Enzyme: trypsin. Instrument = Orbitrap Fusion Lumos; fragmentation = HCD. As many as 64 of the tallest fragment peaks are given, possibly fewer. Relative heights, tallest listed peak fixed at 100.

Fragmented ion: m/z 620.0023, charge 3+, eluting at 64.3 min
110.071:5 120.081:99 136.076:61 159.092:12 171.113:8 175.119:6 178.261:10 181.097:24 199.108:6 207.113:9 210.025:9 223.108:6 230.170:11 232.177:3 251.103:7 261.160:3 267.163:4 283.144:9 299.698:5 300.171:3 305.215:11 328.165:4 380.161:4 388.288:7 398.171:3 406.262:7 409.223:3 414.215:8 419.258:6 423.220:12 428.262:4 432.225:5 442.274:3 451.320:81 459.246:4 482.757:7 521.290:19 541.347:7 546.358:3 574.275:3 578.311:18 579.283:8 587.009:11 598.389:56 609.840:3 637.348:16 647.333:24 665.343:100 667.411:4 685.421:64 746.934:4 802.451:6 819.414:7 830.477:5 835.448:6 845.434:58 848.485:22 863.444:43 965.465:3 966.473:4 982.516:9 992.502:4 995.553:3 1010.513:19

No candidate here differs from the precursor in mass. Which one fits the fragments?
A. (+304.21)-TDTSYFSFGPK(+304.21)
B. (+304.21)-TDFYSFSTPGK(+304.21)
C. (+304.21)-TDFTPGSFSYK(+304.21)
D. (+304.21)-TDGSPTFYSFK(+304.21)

D
Matches (b and y ions) = 3 for A, 3 for B, 5 for C and 12 for D.

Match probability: 99%
Peak annotations:
imm(F) 120.081
imm(Y) 136.076
int(PT-CO) 171.113
int(PT-H2O) 181.097
int(PT) 199.108
int(YS-CO) 223.108
int(YS) 251.103
y2++ 299.698
intact tag 305.215
int(FYS-H2O) 380.161
int(FYS) 398.171
b1 406.262
y1 451.320
b2 521.290
b3 578.311
y2 598.389
a4 637.348
b4-H2O 647.333
b4 665.343
y3-H2O 667.411
y3 685.421
y4-H2O 830.477
a6 835.448
b6-H2O 845.434
y4 848.485
b6 863.444
a7 982.516
b7-H2O 992.502
y5 995.553
b7 1010.513